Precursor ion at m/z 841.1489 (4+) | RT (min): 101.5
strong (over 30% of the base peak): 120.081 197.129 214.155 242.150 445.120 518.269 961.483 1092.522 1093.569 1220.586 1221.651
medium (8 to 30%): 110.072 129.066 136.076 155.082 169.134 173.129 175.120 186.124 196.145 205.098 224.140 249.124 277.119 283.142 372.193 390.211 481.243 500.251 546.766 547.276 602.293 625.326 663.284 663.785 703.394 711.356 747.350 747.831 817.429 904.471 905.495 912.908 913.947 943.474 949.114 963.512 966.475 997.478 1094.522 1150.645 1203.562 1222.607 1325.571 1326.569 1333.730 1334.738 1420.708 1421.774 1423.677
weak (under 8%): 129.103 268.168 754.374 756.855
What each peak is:
- y1, 175.120
- y3, 390.211
- y6, 703.394
- y7, 817.429
- y8, 904.471
- y9, 961.483
- y9(2+), 481.243
- y10, 1092.522
- y10(2+), 546.766
- y11, 1220.586
- y13, 1420.708
- b2, 242.150
- b4, 518.269
- y9-H2O, 943.474
- y11-NH3, 1203.562
- y11-NH3(2+), 602.293
- b2-H2O, 224.140
- b3-NH3, 372.193
- b4-H2O, 500.251
- b16-H2O(2+), 912.908
- a2, 214.155
- int(GA), 129.066
- int(PG), 155.082
- int(FE-CO), 249.124
- int(PGL), 268.168
- int(FE), 277.119
- imm. H, 110.072
- imm. F, 120.081
- y10(2+)+i, 547.276
Ranked matches: {"QIFEPGLGMEHC[Carbamidomethyl]DTLNVSLQMGSNK[Carbamidomethyl]GASQR": 0.40}
Measured neutral mass: 3360.566 Da

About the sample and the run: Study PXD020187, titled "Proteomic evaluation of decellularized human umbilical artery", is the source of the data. Sample from Homo sapiens. Sample details: material: umbilical artery; treatment: decellularized (CHAPS then SDS detergent). The digesting enzyme was trypsin. Which instrument and fragmentation? LTQ and HCD.